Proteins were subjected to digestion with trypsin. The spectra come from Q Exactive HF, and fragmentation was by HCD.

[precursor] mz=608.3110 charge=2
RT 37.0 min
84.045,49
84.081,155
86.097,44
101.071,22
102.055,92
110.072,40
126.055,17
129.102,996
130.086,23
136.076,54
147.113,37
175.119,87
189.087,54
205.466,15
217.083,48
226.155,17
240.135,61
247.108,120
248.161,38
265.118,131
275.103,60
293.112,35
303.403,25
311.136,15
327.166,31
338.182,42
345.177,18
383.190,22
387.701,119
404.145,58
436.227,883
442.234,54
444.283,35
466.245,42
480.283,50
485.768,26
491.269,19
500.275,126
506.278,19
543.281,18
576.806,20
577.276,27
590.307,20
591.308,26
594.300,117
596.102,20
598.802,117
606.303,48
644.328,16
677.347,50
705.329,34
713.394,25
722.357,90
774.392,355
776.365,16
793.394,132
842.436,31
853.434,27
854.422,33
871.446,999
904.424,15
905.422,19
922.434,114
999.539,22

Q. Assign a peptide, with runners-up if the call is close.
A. SEKPPAGSIC(+71.04)R (99%)

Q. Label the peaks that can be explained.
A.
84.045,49 [imm. E-H2O]
84.081,155 [imm. K-NH3]
86.097,44 [imm. L/I]
101.071,22 [none]
102.055,92 [imm. E]
110.072,40 [none]
126.055,17 [none]
129.102,996 [none]
130.086,23 [none]
136.076,54 [none]
147.113,37 [none]
175.119,87 [y1]
189.087,54 [a2]
205.466,15 [none]
217.083,48 [b2]
226.155,17 [int KP]
240.135,61 [none]
247.108,120 [none]
248.161,38 [none]
265.118,131 [none]
275.103,60 [none]
293.112,35 [none]
303.403,25 [none]
311.136,15 [none]
327.166,31 [b3-H2O]
338.182,42 [none]
345.177,18 [b3]
383.190,22 [none]
387.701,119 [y7++]
404.145,58 [none]
436.227,883 [y8++]
442.234,54 [b4]
444.283,35 [none]
466.245,42 [none]
480.283,50 [none]
485.768,26 [none]
491.269,19 [y9-H2O++]
500.275,126 [y9++]
506.278,19 [none]
543.281,18 [none]
576.806,20 [none]
577.276,27 [none]
590.307,20 [none]
591.308,26 [none]
594.300,117 [none]
596.102,20 [none]
598.802,117 [none]
606.303,48 [y5]
644.328,16 [none]
677.347,50 [y6]
705.329,34 [none]
713.394,25 [none]
722.357,90 [none]
774.392,355 [y7]
776.365,16 [none]
793.394,132 [none]
842.436,31 [none]
853.434,27 [y8-H2O]
854.422,33 [y8-NH3]
871.446,999 [y8]
904.424,15 [none]
905.422,19 [none]
922.434,114 [none]
999.539,22 [y9]

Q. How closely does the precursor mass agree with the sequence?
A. The m/z calculates to 608.3112, so the error is -0.3 ppm.